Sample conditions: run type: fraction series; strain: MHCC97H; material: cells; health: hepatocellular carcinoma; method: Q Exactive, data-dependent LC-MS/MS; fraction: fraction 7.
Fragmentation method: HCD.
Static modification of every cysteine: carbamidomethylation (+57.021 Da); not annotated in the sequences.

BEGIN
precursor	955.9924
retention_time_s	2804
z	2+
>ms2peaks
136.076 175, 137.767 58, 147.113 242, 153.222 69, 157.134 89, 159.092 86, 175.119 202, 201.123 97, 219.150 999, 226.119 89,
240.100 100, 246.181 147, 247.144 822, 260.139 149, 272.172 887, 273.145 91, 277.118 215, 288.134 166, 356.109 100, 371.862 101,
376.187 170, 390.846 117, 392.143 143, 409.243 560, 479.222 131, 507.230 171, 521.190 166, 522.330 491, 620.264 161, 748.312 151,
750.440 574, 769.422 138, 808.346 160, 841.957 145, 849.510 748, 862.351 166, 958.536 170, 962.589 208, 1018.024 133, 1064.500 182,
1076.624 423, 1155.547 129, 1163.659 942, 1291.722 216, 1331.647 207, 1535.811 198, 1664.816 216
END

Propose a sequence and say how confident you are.
VFEDEQSNIVDILYVK
Confidence in the match: firm

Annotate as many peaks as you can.
imm. Y (136.076), y1 (147.113), a2 (219.150), y2 (246.181), b2 (247.144), internal FE (277.118), b3 (376.187), internal FED (392.143), y3 (409.243), internal FEDE (521.190), y4 (522.330), b5 (620.264), b6 (748.312), y6 (750.440), y7 (849.510), y8 (962.589), y9 (1076.624), y10 (1163.659), y11 (1291.722), y13 (1535.811), y14 (1664.816)

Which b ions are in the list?
b2, b3, b5 and b6.